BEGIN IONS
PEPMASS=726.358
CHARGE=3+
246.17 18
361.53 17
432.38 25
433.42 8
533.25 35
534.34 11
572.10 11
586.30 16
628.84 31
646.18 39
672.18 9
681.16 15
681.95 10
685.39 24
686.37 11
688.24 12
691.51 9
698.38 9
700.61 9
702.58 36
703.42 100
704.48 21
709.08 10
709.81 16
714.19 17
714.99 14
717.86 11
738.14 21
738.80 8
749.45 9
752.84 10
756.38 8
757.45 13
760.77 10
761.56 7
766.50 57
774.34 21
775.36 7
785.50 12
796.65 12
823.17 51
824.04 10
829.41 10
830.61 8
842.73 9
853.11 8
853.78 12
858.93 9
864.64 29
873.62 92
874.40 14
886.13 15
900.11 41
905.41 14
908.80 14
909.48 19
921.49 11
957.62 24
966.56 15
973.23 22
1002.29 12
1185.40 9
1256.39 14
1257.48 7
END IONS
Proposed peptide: IC(mmts)LLDDHVVMAFAGLTADAR
Reliability: 99%
Elemental formula: C94H153N25O28S3 | Theoretical neutral mass: 2176.0479 Da | Cleavages seen: 9 of 19 | Organism: Bemisia tabaci
Annotated peaks: 246.17 y2+, 432.38 y4+, 433.42 y4+ isotope, 533.25 y5+, 534.34 y5+ isotope, 586.30 b5-H2O+, 628.84 b11++, 646.18 y6+, 685.39 y7-H2O+, 686.37 y7-H2O+ isotope, 702.58 b12++, 703.42 y7+, 704.48 y7+ isotope, 738.14 b13++, 756.38 y8-H2O+, 757.45 b14-H2O++ or y8-NH3+, 766.50 b14++, 774.34 y8+, 775.36 y8+ isotope, 823.17 b15++, 864.64 b16-H2O++, 873.62 b16++, 900.11 b17-H2O++, 921.49 y9+, 966.56 b18++, 1002.29 b19++, 1185.40 b10+

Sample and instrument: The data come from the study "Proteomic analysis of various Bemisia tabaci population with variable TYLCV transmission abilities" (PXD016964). The sample originates from Bemisia tabaci. Conditions of this sample: material: whole adult insects; medium: cotton seedlings. The proteins underwent trypsin digestion. The experiment used LTQ Orbitrap Velos as its mass spectrometer. Fragment tolerance: 0.5 m/z.